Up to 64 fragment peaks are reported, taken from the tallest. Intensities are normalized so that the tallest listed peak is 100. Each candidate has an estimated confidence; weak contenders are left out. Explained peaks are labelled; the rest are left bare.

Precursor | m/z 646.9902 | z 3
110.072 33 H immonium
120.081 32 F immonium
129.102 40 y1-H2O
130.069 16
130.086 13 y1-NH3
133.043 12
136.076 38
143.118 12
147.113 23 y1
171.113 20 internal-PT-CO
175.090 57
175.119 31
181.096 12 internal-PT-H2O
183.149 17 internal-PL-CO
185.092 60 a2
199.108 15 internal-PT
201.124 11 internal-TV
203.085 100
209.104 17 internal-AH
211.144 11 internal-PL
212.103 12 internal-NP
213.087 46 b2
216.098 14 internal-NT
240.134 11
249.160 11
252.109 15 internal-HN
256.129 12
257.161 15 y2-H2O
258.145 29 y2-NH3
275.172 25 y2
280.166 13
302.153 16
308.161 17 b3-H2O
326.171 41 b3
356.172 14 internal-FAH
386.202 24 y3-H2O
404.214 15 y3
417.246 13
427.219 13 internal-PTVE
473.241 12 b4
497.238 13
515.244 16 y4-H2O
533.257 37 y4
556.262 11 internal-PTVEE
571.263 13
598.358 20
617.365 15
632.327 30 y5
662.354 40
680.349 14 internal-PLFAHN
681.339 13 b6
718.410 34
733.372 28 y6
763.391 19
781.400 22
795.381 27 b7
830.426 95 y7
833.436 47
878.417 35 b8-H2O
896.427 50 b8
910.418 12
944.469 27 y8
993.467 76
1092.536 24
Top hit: DPLFAHNTVNPTVEEQK (99%)
Modified residues: none
Formula: C85H131N23O29
Theoretical neutral mass: 1937.9483 Da
Precursor mass error: +0.2 ppm
Explained intensity: 59%
Backbone bonds with an ion: 14 of 16
Observed mass: 1937.949 Da

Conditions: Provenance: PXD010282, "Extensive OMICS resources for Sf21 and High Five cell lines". Species in the dataset: Spodoptera frugiperda and Trichoplusia ni. Conditions of this sample: strain: Sf21; material: cells; extract: tryptic peptides, high pH reversed-phase prefractionated; method: MaxQuant Andromeda peak list, HCD FTMS. Enzymatic digestion was performed using trypsin. Fragments with a clear isotope pattern were recalculated as singly charged ions.